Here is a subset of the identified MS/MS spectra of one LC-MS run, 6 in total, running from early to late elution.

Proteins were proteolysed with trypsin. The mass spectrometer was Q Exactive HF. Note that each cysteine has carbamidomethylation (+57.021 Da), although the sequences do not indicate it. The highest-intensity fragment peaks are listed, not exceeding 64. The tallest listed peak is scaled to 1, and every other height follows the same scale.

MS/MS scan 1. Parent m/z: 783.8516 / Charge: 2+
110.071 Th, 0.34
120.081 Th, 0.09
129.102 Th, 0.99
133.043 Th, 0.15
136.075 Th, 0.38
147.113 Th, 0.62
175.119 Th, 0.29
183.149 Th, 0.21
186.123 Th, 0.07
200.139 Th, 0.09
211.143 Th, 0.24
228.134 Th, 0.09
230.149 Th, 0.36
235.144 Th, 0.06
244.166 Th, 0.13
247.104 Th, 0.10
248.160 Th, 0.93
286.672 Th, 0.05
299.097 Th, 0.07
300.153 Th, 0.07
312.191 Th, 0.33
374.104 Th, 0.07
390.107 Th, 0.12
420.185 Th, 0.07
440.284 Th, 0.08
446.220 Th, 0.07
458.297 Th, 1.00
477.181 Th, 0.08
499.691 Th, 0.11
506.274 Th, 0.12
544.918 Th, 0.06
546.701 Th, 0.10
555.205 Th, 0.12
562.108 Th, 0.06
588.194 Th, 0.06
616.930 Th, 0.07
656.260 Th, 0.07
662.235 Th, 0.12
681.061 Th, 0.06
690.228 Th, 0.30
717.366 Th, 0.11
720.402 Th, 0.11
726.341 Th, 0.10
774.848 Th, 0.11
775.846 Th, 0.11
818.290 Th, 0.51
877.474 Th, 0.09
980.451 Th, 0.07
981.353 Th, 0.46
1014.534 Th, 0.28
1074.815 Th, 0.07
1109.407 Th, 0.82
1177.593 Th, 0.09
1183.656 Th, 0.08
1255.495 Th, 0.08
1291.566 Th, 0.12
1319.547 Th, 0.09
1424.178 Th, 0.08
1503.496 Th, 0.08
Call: DGGCYHQYQPLTK
Reliability: confident
Fragment ions:
| m/z | ion |
|---|---|
| 147.113 | y1 |
| 248.160 | y2 |
| 458.297 | y4 |
| 877.474 | y7 |
| 1014.534 | y8 |
| 1177.593 | y9 |
| 726.341 | y12 2+ |
| 390.107 | b4 |
| 690.228 | b6 |
| 818.290 | b7 |
| 981.353 | b8 |
| 1109.407 | b9 |
| 555.205 | b9 2+ |
| 1319.547 | b11 |
| 129.102 | y1-H2O |
| 230.149 | y2-H2O |
| 440.284 | y4-H2O |
| 546.701 | b9-NH3 2+ |
| 662.235 | a6 |
| 774.848 | p-H2O 2+ |
| 183.149 | int PL-CO |
| 211.143 | int PL |
| 312.191 | int PLT |
| 420.185 | int QYQ |
| 110.071 | immonium H |
| 133.043 | immonium C(cam) |
| 136.075 | immonium Y |

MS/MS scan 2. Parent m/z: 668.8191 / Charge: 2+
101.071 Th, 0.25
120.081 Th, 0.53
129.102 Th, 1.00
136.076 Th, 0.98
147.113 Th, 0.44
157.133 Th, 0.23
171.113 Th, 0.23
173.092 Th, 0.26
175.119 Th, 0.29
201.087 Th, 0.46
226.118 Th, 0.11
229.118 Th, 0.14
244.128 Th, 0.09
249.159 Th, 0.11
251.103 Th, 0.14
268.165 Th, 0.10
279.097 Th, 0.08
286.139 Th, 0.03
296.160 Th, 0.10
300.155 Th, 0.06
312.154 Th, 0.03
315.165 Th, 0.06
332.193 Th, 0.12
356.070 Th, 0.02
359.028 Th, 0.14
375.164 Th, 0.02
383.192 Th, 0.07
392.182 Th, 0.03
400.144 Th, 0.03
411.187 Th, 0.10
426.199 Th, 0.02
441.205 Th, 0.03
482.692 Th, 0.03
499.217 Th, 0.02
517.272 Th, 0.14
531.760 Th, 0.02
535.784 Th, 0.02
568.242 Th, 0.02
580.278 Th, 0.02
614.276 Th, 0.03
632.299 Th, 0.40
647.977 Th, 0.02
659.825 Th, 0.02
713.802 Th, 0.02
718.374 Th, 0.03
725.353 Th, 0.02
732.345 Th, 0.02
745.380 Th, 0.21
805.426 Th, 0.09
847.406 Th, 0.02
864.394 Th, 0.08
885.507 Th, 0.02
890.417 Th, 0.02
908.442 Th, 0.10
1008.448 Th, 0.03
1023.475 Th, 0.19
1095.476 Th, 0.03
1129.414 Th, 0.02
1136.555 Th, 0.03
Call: EAIDYLN(+0.98)ANGQK
Reliability: fairly confident
Other candidates: EAIDYLNAN(+0.98)GQK (doubtful)
Fragment ions, taking the likeliest candidate:
| m/z | ion |
|---|---|
| 147.113 | y1 |
| 332.193 | y3 |
| 517.272 | y5 |
| 632.299 | y6 |
| 745.380 | y7 |
| 908.442 | y8 |
| 1023.475 | y9 |
| 1136.555 | y10 |
| 201.087 | b2 |
| 129.102 | y1-H2O |
| 315.165 | y3-NH3 |
| 296.160 | b3-H2O |
| 411.187 | b4-H2O |
| 173.092 | a2 |
| 229.118 | int ID |
| 251.103 | int DY-CO |
| 279.097 | int DY |
| 300.155 | int AID |
| 392.182 | int IDY |
| 101.071 | immonium Q |
| 136.076 | immonium Y |

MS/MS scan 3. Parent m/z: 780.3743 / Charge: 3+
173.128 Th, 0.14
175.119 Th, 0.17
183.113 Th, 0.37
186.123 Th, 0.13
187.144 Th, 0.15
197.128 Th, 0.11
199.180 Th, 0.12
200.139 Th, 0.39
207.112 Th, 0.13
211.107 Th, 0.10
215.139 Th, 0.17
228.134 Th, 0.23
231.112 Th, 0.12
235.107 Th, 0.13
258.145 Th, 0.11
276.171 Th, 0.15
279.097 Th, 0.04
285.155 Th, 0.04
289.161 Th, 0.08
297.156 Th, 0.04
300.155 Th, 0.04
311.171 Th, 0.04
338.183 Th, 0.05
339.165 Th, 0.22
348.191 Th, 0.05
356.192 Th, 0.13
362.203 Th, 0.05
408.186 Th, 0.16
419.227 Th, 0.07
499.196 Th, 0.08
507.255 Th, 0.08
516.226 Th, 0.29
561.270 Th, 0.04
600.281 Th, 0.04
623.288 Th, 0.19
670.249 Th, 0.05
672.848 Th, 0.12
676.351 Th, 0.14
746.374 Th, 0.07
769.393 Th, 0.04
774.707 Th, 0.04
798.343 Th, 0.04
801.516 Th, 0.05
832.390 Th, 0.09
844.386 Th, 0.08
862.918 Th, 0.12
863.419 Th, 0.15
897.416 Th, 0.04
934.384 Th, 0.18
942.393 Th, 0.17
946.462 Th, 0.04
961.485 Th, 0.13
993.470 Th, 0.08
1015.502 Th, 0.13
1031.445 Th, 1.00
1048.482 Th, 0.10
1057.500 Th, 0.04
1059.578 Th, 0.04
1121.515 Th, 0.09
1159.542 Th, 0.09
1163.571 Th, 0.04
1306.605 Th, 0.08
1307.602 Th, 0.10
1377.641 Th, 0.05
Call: QVQCVSFIAFKPPGCQ(+0.98)ESGKA
Reliability: fairly confident
Fragment ions:
| m/z | ion |
|---|---|
| 362.203 | y4 |
| 934.384 | y9 |
| 1031.445 | y10 |
| 1159.542 | y11 |
| 1306.605 | y12 |
| 1377.641 | y13 |
| 862.918 | y16 2+ |
| 228.134 | b2 |
| 356.192 | b3 |
| 516.226 | b4 |
| 258.145 | y3-NH3 |
| 211.107 | b2-NH3 |
| 338.183 | b3-H2O |
| 339.165 | b3-NH3 |
| 499.196 | b4-NH3 |
| 1015.502 | b9-H2O |
| 200.139 | a2 |
| 774.707 | p-NH3 3+ |
| 186.123 | int GK |
| 207.112 | int SF-CO |
| 235.107 | int SF |
| 276.171 | int FK |
| 348.191 | int SFI |
| 419.227 | int SFIA |
| 670.249 | int PPGCQ(+0.98)E |
| 863.419 | y16 2+ 13C |
| 1307.602 | y12 13C |

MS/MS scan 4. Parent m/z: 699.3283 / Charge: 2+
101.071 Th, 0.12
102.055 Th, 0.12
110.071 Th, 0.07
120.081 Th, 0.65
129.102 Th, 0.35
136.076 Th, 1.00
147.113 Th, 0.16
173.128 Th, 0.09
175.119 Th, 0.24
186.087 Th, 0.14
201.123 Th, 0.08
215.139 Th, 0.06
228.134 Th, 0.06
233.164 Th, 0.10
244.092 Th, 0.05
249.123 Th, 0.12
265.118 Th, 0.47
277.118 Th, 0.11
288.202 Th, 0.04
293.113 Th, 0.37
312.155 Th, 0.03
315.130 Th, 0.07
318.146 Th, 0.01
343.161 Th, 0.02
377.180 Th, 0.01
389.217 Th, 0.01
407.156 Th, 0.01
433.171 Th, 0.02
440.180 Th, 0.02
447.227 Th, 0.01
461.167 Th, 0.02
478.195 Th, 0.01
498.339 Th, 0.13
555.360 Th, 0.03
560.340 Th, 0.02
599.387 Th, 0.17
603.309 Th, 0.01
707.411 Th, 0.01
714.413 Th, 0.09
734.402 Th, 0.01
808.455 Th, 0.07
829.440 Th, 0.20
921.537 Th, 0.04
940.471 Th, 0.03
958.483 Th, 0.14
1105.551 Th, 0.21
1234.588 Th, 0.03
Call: YEFEDDTPIIR
Reliability: confident
Fragment ions:
| m/z | ion |
|---|---|
| 175.119 | y1 |
| 288.202 | y2 |
| 498.339 | y4 |
| 599.387 | y5 |
| 714.413 | y6 |
| 829.440 | y7 |
| 958.483 | y8 |
| 1105.551 | y9 |
| 1234.588 | y10 |
| 293.113 | b2 |
| 440.180 | b3 |
| 940.471 | y8-H2O |
| 265.118 | a2 |
| 249.123 | int EF-CO |
| 277.118 | int EF |
| 102.055 | immonium E |
| 120.081 | immonium F |
| 136.076 | immonium Y |

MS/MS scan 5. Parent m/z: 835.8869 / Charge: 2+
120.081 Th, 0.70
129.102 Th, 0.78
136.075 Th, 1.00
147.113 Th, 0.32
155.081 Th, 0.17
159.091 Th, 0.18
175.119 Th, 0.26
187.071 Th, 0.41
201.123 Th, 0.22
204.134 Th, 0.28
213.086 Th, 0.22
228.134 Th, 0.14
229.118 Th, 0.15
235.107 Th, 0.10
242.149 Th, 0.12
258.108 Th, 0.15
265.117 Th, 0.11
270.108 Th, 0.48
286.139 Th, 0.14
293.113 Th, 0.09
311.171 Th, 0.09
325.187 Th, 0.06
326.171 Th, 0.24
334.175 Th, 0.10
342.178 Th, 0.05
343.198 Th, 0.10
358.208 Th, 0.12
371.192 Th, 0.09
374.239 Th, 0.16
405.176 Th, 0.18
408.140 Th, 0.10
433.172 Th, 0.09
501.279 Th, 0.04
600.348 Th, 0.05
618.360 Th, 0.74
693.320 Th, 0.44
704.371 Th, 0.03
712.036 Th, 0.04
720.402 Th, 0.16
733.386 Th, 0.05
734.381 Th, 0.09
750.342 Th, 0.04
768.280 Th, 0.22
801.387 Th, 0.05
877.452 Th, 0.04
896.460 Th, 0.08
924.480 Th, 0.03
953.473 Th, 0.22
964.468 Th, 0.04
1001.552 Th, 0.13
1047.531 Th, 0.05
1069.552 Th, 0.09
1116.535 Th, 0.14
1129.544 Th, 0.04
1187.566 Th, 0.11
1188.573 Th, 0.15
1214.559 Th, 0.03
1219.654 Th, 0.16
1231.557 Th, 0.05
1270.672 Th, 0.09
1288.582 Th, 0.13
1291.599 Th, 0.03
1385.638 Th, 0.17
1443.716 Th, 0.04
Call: GEVPGDYGYDPFGLGK
Reliability: confident
Fragment ions:
| m/z | ion |
|---|---|
| 147.113 | y1 |
| 204.134 | y2 |
| 374.239 | y4 |
| 618.360 | y6 |
| 733.386 | y7 |
| 953.473 | y9 |
| 1116.535 | y10 |
| 1231.557 | y11 |
| 1288.582 | y12 |
| 1385.638 | y13 |
| 693.320 | y13 2+ |
| 187.071 | b2 |
| 286.139 | b3 |
| 129.102 | y1-H2O |
| 155.081 | int PG |
| 201.123 | int EV-CO |
| 213.086 | int DP |
| 228.134 | int GLG |
| 229.118 | int EV |
| 270.108 | int PGD |
| 326.171 | int EVP |
| 433.172 | int PGDY |
| 120.081 | immonium F |
| 136.075 | immonium Y |

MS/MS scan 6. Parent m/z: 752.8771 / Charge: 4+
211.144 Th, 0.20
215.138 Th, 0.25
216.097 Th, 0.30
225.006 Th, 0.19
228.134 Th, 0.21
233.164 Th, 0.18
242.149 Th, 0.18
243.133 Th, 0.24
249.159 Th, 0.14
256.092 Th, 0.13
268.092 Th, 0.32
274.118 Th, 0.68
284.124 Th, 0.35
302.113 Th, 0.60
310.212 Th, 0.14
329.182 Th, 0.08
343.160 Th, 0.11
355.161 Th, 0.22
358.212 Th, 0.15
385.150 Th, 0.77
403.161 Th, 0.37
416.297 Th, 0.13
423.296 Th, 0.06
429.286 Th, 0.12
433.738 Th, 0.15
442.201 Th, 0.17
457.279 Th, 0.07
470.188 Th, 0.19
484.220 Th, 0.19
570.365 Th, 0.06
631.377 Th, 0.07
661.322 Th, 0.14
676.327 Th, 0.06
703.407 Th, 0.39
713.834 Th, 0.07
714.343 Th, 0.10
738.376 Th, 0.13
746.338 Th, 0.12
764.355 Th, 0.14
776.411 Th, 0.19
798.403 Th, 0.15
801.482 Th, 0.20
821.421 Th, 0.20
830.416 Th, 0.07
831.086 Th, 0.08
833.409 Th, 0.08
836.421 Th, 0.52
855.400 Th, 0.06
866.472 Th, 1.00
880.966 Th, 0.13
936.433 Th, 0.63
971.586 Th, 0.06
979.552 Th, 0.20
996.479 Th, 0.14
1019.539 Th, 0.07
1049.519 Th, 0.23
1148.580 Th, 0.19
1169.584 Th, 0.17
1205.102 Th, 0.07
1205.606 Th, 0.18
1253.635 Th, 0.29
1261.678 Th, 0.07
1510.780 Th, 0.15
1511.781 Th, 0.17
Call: DWTVPADADYLHITTNNTIYGTEIRK via the M+1 peak
Reliability: fairly confident
Fragment ions:
| m/z | ion |
|---|---|
| 416.297 | y3 |
| 703.407 | y6 |
| 866.472 | y7 |
| 433.738 | y7 2+ |
| 979.552 | y8 |
| 1510.780 | y13 |
| 880.966 | y15 2+ |
| 1169.584 | y20 2+ |
| 1205.102 | y21 2+ |
| 1253.635 | y22 2+ |
| 302.113 | b2 |
| 403.161 | b3 |
| 385.150 | b3-H2O |
| 484.220 | b4-H2O |
| 274.118 | a2 |
| 284.124 | int PAD |
| 329.182 | int NTI |
| 355.161 | int PADA |
| 470.188 | int PADAD |
| 1205.606 | y21 2+ 13C |
| 1511.781 | y13 13C |